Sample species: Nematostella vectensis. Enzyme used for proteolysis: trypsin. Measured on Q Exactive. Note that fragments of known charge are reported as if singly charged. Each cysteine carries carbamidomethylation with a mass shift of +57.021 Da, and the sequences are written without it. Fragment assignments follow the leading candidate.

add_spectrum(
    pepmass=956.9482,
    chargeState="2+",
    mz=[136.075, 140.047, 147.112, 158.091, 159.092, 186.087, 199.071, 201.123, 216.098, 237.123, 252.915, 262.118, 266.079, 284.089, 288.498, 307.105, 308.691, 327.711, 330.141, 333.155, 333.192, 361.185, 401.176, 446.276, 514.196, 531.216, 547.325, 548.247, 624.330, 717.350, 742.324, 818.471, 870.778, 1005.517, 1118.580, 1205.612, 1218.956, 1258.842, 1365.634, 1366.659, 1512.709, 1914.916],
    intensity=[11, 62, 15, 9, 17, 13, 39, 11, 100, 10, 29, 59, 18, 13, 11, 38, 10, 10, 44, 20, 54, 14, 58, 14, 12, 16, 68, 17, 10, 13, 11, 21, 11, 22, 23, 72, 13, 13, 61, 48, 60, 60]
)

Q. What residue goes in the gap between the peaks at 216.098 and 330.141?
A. The gap is 114.043, which matches asparagine (N), residue mass 114.043.

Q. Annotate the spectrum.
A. y1 at 147.11; int(NA-28) at 158.09; immonium W at 159.09; int(NA) at 186.09; b2-17 at 199.07; b2 at 216.10; b3 at 330.14; int(NAF) at 333.16; y2 at 333.19; b4 at 401.18; y3 at 446.28; b5-17 at 531.22; y4 at 547.33; b5 at 548.25; y7 at 818.47; y11 at 1118.58; y12 at 1205.61; y13 at 1365.63; y14 at 1512.71

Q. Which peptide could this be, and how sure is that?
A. SQNAFCSGGADSAITLWK
Reliability: 99%
Not ruled out: none

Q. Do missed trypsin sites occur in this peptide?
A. No.

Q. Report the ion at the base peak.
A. At m/z 216.098 the ion is b2, which denotes the first 2 residues (SQ), charge 1+.

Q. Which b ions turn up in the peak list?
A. b2, b3, b4 and b5.

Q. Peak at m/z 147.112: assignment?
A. The identity of the m/z 147.112 peak is y1: the last residue (K), charge 1+.